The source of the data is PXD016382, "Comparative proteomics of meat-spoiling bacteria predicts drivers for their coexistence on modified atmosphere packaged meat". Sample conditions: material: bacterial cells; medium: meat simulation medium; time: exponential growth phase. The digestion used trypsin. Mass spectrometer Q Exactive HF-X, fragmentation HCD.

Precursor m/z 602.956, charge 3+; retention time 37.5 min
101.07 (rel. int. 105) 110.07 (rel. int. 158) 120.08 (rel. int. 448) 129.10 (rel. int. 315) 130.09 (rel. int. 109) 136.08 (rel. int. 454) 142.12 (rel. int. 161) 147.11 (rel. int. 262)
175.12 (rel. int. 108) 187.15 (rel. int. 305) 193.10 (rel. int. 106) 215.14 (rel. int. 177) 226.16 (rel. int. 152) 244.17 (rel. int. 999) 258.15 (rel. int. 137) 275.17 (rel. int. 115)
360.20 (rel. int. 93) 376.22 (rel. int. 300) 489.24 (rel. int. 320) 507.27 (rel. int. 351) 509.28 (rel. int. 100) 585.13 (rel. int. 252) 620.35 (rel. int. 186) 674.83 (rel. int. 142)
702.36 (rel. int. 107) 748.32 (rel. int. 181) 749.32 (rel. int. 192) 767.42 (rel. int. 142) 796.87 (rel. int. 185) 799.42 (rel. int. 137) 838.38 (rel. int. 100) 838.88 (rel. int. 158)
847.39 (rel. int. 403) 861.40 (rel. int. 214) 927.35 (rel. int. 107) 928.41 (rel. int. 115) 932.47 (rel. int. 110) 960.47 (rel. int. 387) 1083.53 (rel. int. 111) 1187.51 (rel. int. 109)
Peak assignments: y1 = 147.11; y2 = 275.17; y3 = 376.22; y4 = 507.27; y5 = 620.35; y6 = 767.42; y9 = 1083.53; y11^2 = 674.83; y13^2 = 796.87; y14^2 = 847.39; b2 = 215.14; b7 = 838.38; b10 = 1187.51; y1-18 = 129.10; y1-17 = 130.09; y2-17 = 258.15; y14-17^2 = 838.88; a2 = 187.15; immonium Q = 101.07; immonium H = 110.07; immonium F = 120.08
Potential peptides:
* ITDEHQNSDFIMTQK 99%
Formula: C76H119N21O28S
Explained intensity: 50%
Bond coverage: 11 of 14
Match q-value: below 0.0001
Order not fixed by the main ion series: D3-E4, H5-Q6, S8-D9